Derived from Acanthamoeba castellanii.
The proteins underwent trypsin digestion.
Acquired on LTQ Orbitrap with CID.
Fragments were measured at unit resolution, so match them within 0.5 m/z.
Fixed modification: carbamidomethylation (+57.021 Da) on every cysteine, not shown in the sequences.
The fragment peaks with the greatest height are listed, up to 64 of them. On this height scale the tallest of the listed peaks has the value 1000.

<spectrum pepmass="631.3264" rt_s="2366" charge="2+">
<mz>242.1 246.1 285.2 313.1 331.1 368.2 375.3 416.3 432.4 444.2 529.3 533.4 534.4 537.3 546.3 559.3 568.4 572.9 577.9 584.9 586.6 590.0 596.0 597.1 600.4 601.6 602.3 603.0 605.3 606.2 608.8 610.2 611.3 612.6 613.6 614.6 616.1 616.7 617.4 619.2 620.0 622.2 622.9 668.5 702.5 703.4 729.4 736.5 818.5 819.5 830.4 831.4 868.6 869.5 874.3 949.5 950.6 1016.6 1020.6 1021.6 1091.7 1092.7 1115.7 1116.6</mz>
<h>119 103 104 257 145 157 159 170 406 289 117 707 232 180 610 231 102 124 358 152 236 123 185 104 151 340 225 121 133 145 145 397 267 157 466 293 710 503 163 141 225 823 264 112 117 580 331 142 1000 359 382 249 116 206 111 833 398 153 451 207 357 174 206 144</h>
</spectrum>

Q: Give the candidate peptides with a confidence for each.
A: GIAAMDAVTGEVK
Reliability: very strong
Alternative assignments: n/a

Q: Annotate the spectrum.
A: b3 (242.1), y2 (246.1), a4 (285.2), b4 (313.1), y3 (375.3), a5 (416.3), y4 (432.4), b5 (444.2), y5 (533.4), y5 isotope (534.4), y11(2+) (546.3), b6 (559.3), y12(2+) (603.0), p-H2O(2+) (622.2), y7 (703.4), b8 (729.4), y8 (818.5), y8 isotope (819.5), b9 (830.4), b9 isotope (831.4), b10-H2O (869.5), y9 (949.5), y9 isotope (950.6), b11 (1016.6), y10 (1020.6), y10 isotope (1021.6), y11 (1091.7), y11 isotope (1092.7), b12 (1115.7), b12 isotope (1116.6)